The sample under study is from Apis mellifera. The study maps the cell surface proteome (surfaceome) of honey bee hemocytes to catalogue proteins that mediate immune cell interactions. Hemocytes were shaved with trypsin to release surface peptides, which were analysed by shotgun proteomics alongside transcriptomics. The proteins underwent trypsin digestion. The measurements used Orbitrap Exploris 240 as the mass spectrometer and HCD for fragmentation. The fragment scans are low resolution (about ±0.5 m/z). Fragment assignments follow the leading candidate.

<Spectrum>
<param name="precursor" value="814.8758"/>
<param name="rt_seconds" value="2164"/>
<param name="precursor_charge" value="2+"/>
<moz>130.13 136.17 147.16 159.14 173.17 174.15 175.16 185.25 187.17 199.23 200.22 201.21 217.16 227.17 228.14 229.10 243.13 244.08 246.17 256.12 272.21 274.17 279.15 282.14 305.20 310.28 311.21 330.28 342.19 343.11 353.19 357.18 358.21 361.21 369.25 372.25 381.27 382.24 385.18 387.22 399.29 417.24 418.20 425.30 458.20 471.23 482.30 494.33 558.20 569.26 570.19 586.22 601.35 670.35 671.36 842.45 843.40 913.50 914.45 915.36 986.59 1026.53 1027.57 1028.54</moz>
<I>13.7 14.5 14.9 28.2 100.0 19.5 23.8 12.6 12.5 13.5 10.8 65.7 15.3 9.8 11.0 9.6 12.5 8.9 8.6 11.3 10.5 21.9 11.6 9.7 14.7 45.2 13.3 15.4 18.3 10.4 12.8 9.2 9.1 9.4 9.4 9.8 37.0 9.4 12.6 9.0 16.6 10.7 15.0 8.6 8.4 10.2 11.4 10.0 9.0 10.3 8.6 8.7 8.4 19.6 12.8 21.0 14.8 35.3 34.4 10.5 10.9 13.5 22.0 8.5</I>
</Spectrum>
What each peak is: y_1-NH3 130.13; immonium Y 136.17; y_1 147.16; immonium W 159.14; a_2 173.17; b_2 201.21; y_2 310.28; b_3 330.28; b_4-H2O 399.29; b_4 417.24; y_3 425.30; y_4 482.30; y_5 569.26; y_6 670.35; y_8 842.45; y_8+i 843.40; y_9 913.50; y_10 1026.53
Matches:
1) SLESWIAGDTSGDYK (confidence 0.99)
Modified residues: none
Theoretical neutral mass: 1627.7366 Da
Precursor mass error: +0.3 ppm
Explained intensity: 44%
Bonds covered: 12 of 14
Source protein: Annexin (LOC412487, A0A7M7L4W3)
Location: 301-315
Taxon: Apis mellifera
Order not shown by the fragments: S1-L2, G8-D9